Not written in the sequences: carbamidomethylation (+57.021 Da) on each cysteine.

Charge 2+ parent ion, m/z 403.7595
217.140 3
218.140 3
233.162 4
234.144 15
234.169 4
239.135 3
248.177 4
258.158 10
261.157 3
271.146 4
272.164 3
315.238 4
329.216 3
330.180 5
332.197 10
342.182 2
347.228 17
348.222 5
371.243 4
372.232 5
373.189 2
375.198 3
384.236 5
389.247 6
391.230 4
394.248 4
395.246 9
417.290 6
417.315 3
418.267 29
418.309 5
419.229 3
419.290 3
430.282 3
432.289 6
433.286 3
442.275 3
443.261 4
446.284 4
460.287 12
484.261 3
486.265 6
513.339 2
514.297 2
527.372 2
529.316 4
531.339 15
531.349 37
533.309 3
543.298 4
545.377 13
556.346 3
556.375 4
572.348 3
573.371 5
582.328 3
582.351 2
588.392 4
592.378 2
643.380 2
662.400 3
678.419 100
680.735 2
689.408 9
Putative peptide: KFLALSK, very strong
Modifications: none
Error: -2.1 ppm
Cleavages seen: 5 of 6
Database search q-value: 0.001
Source protein: Uncharacterized protein (SAMN05444388_11124, A0A1M5T826)
Position in protein: 404-410
Species: Flavobacterium johnsoniae
Observed mass: 805.504 Da
Ions assigned:
234.144 → y2
248.177 → a2
258.158 → b2-H2O
261.157 → int(FL)
329.216 → y3-H2O
332.197 → int(FLA)
347.228 → y3
371.243 → b3-H2O
372.232 → b3-NH3
389.247 → b3
395.246 → prec-NH3²⁺
418.267 → y4
442.275 → b4-H2O
443.261 → b4-NH3
460.287 → b4
513.339 → y5-H2O
531.349 → y5
545.377 → a5
556.346 → b5-NH3
573.371 → b5
643.380 → b6-NH3
678.419 → y6

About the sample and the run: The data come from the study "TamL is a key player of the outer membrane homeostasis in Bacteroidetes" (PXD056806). Organism of origin: Flavobacterium johnsoniae. Recorded for this sample: medium: CYE medium. Digestion enzyme: trypsin. These spectra were measured on timsTOF Pro.